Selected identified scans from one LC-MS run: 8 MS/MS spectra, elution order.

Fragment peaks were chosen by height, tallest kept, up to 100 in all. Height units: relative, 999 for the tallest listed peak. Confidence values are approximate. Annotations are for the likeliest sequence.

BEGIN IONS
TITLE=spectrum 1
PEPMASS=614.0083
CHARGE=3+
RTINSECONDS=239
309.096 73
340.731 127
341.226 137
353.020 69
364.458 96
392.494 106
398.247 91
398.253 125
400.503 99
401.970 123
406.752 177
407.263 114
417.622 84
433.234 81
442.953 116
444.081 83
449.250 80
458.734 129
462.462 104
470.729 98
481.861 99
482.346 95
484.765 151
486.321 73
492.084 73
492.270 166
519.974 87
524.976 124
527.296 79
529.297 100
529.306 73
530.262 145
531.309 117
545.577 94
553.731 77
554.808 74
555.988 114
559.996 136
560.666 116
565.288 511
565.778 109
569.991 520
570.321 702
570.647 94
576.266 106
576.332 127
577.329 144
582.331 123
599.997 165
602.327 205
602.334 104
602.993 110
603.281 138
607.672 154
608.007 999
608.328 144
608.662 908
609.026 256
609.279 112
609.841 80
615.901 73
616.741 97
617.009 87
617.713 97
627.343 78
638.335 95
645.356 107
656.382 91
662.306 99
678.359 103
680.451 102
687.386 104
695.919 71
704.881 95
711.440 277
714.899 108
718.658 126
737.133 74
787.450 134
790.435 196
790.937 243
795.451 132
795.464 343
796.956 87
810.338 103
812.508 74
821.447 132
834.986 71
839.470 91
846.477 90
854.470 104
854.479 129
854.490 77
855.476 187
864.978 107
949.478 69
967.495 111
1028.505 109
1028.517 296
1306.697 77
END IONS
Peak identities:
* 711.440 = y6
* 812.508 = y7
* 406.752 = y7^2+
* 609.841 = y10^2+
* 795.464 = y13^2+
* 1028.517 = b8
* 565.288 = b9^2+
* 790.435 = b13^2+
* 854.479 = b14^2+
* 398.247 = y7-NH3^2+
* 608.007 = parent-H2O^3+
* 608.328 = parent-NH3^3+
* 482.346 = KPKK internal
* 790.937 = b13^2+ isotope
Putative IDs:
1) YSSKRKYDTPKPKKN 0.90
PTMs: none | Protein: Translocon-associated protein subunit beta (Ssr2, Q9CPW5) | Residues: 169-183

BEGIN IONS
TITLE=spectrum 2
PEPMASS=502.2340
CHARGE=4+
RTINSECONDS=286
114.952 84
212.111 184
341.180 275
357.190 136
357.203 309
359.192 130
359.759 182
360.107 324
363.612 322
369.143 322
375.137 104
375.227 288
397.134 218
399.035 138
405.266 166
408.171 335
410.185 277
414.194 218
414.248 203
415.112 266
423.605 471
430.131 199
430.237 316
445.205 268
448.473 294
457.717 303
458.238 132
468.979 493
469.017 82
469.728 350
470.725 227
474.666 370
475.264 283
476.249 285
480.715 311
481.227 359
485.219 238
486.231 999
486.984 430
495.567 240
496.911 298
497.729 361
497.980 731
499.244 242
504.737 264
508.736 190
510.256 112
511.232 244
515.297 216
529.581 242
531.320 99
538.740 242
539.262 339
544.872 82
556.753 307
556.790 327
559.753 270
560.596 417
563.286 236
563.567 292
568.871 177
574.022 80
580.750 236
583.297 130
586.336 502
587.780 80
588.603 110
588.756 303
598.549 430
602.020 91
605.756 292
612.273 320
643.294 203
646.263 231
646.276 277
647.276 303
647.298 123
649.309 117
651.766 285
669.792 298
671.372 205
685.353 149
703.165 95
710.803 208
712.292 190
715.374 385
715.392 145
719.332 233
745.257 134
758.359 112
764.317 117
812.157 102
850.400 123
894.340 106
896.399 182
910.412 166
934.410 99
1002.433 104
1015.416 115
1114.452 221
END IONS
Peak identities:
* 445.205 = y8^2+
* 480.715 = y9^2+
* 588.756 = y11^2+
* 646.276 = y12^2+
* 710.803 = y13^2+
* 357.190 = b3
* 458.238 = b4
* 586.336 = b5
* 715.374 = b6
* 587.780 = b11^2+
* 588.603 = b16^3+
* 410.185 = y4-H2O
* 511.232 = y5-CH4SO
* 408.171 = y7-NH3^2+
* 486.231 = parent-CH4SO^4+
* 497.729 = parent-H2O^4+
* 497.980 = parent-NH3^4+
Putative IDs:
1) ARETKEDDTAGTRM[Oxidation]QGHS 0.99
PTMs: oxidation on M14 | Protein: Dihydropyrimidinase (Dpys, Q9EQF5) | Residues: 502-519

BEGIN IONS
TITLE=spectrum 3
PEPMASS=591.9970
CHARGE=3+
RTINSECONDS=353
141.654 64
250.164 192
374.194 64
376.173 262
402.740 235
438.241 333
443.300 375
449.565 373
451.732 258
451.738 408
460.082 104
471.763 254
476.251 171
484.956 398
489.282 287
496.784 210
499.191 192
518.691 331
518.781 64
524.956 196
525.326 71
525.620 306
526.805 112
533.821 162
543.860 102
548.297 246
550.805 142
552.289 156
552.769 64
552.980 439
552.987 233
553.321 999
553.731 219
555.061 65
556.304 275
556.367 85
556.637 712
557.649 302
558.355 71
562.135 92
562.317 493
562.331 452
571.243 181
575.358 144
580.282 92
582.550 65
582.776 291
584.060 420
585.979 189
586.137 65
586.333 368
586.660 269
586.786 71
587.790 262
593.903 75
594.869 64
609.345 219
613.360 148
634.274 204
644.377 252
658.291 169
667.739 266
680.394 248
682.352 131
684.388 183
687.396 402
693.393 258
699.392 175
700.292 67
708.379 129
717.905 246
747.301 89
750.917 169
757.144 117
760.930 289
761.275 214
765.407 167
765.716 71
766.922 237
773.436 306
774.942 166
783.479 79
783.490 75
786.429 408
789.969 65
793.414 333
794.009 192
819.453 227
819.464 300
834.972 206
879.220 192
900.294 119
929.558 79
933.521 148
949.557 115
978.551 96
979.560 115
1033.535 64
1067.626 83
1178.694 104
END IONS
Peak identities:
* 687.396 = y7
* 580.282 = b6
* 708.379 = b7
* 765.407 = b8
* 451.732 = b9^2+
* 693.393 = b14^2+
* 750.917 = b15^2+
* 786.429 = b16^2+
* 496.784 = y10-NH3^2+
* 374.194 = b8-H2O^2+
* 684.388 = b14-H2O^2+
* 552.289 = a6
Putative IDs:
1) HGSAQVKGHGKKVADALA 0.90
PTMs: none

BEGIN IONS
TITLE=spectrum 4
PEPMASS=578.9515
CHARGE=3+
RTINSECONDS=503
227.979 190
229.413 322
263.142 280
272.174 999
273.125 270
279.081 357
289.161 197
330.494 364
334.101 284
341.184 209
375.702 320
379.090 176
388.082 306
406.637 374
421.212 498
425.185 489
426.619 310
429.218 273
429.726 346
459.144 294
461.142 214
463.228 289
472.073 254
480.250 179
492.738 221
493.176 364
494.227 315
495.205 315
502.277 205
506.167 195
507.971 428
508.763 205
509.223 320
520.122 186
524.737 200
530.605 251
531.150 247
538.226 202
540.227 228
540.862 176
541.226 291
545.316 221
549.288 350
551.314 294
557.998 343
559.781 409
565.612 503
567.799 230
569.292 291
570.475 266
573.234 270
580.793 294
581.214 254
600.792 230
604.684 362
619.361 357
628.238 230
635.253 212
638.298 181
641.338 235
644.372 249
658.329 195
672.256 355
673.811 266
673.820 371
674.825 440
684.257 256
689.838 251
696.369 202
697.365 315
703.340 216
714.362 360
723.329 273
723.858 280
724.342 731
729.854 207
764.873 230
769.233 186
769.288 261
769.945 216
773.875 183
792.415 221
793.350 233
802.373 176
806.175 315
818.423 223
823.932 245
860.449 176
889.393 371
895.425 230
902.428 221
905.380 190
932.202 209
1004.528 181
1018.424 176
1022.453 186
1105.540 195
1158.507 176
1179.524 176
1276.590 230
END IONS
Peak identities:
* 272.174 = y2
* 429.726 = y7^2+
* 508.763 = y9^2+
* 580.793 = y11^2+
* 673.820 = y13^2+
* 724.342 = y14^2+
* 773.875 = y15^2+
* 674.825 = b14^2+
* 421.212 = y7-NH3^2+
* 764.873 = y15-H2O^2+
* 723.329 = b15-H2O^2+
Putative IDs:
1) STVTGESGSADTVRDPR 0.99
PTMs: none | Protein: Catalase (Cat, P24270) | Residues: 114-130

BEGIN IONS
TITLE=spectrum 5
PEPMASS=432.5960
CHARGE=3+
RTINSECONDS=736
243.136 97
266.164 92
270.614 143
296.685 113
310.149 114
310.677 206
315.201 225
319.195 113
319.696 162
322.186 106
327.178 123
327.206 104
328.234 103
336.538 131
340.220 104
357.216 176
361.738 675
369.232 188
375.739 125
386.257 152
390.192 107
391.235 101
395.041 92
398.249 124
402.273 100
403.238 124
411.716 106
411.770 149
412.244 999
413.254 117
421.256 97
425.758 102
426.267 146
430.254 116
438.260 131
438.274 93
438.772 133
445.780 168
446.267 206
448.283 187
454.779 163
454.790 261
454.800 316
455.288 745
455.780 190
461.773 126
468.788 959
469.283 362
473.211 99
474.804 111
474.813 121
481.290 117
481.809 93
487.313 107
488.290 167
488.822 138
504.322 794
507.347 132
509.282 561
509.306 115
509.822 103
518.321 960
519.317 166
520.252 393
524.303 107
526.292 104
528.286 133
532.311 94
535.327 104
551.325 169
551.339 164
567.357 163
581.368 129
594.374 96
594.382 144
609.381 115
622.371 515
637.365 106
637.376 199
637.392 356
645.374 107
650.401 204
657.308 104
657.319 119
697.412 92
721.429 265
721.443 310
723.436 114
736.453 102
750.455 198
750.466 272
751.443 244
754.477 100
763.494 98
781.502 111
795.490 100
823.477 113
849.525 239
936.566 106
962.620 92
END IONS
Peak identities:
* 455.780 = y8^2+
* 315.201 = b3
* 823.477 = b8
* 412.244 = b8^2+
* 936.566 = b9
* 468.788 = b9^2+
* 518.321 = b10^2+
* 243.136 = y2-H2O
* 455.288 = y4-H2O
* 403.238 = b8-H2O^2+
* 509.306 = b10-H2O^2+
* 795.490 = a8
* 322.186 = AHI internal
* 328.234 = KAK internal
* 421.256 = AHIV internal
Putative IDs:
1) SVKAKTAHIVLE 0.85
PTMs: none | Protein: Carbamoyl-phosphate synthase [ammonia], mitochondrial (Cps1, Q8C196) | Residues: 40-51

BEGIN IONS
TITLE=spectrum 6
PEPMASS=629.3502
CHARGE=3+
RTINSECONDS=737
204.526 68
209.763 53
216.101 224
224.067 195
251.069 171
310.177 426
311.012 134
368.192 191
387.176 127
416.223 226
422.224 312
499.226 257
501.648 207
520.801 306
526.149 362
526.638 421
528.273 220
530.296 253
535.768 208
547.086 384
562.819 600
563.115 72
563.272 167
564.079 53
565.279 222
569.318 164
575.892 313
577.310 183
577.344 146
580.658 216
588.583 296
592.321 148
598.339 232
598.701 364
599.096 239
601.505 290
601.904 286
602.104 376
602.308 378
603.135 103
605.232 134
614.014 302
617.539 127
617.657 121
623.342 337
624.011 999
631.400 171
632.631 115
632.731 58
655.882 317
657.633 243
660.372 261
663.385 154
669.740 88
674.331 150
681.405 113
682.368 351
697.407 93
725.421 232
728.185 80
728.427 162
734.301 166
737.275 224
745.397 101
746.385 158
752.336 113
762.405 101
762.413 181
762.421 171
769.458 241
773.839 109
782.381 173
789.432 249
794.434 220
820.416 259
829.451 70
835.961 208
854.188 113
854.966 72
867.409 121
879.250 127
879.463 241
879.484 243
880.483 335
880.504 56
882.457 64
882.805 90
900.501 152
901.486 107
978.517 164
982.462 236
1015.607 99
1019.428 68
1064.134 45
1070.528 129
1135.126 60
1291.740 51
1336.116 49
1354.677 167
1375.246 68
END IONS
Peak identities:
* 310.177 = y2
* 569.318 = y4
* 697.407 = y5
* 562.819 = y9^2+
* 598.339 = y10^2+
* 835.961 = y14^2+
* 879.484 = y15^2+
* 762.413 = b7
* 882.457 = y7-NH3
* 1291.740 = y11-NH3
* 745.397 = b7-NH3
* 520.801 = b10-H2O^2+
* 623.342 = parent-H2O^3+
Putative IDs:
1) KSSQFLAPKAMKKMYK 0.99
PTMs: none | Protein: START domain-containing protein 10 (Stard10, Q9JMD3) | Residues: 202-217

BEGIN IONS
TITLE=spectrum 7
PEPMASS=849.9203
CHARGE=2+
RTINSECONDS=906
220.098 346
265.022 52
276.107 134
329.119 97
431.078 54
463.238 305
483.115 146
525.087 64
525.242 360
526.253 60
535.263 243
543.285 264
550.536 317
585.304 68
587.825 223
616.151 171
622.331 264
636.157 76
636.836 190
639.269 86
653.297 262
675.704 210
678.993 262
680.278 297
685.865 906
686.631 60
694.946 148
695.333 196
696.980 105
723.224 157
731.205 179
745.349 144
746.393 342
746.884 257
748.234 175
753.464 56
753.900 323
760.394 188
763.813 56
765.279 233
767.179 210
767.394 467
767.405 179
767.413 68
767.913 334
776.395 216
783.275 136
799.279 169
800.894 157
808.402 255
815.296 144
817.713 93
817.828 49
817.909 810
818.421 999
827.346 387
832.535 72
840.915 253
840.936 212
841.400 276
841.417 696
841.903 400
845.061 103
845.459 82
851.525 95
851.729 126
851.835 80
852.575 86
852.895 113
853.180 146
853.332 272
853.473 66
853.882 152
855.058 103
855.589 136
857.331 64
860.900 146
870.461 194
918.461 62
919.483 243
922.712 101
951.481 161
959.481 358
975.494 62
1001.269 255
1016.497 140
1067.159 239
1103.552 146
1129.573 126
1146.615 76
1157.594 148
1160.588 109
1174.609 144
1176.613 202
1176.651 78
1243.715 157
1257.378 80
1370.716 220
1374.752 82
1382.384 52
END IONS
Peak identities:
* 329.119 = y2
* 525.242 = y4
* 653.297 = y6
* 463.238 = b4
* 918.461 = b8
* 975.494 = b9
* 1103.552 = b11
* 1174.609 = b12
* 1370.716 = b14
* 685.865 = b14^2+
* 767.394 = b15^2+
* 543.285 = b11-H2O^2+
* 840.915 = parent-H2O^2+
* 841.400 = parent-NH3^2+
* 841.903 = parent-NH3^2+ isotope
Putative IDs:
1) KGNYAERVGAGAPVYM[Oxidation] 0.99
PTMs: oxidation on M16

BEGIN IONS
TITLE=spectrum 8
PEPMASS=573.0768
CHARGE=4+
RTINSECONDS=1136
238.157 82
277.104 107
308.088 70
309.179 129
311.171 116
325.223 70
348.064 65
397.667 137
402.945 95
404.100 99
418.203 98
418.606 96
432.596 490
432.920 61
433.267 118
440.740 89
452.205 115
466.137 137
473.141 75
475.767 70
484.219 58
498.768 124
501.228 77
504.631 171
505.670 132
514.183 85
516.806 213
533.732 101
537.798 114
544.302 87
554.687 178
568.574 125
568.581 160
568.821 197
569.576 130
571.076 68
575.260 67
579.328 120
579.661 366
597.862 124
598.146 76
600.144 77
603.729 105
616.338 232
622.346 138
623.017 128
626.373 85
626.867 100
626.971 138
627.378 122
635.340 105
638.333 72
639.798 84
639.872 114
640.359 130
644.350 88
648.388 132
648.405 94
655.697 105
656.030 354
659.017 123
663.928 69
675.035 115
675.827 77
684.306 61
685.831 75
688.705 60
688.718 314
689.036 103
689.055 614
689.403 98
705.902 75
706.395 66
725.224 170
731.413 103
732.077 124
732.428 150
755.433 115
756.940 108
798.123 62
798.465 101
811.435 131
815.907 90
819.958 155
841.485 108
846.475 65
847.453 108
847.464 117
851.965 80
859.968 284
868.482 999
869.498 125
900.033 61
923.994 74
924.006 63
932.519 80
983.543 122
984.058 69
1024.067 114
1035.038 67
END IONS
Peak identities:
* 597.862 = y11^2+
* 648.388 = y12^2+
* 432.596 = y12^3+
* 705.902 = y13^2+
* 755.433 = y14^2+
* 819.958 = y15^2+
* 868.482 = y16^2+
* 579.328 = y16^3+
* 932.519 = y17^2+
* 655.697 = y18^3+
* 688.718 = y19^3+
* 731.413 = y20^3+
* 325.223 = b3
* 639.872 = y12-NH3^2+
* 811.435 = y15-NH3^2+
* 859.968 = y16-NH3^2+
* 923.994 = y17-NH3^2+
* 1024.067 = y19-NH3^2+
* 644.350 = b12-H2O^2+
* 568.574 = parent-H2O^4+
* 568.821 = parent-NH3^4+
* 689.055 = y19^3+ isotope
Putative IDs:
1) PKVTQPEVDTPLGRVRGRQVG 0.99
PTMs: none | Protein: Carboxylesterase 3A (Ces3a, Q63880) | Residues: 32-52

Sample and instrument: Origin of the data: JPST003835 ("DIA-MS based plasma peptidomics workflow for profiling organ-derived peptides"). Taxonomy: Mus musculus. Recorded for this sample: material: liver; extract: endogenous peptide extract. Measurement was carried out with no protease digestion. Spectra were acquired on timsTOF HT.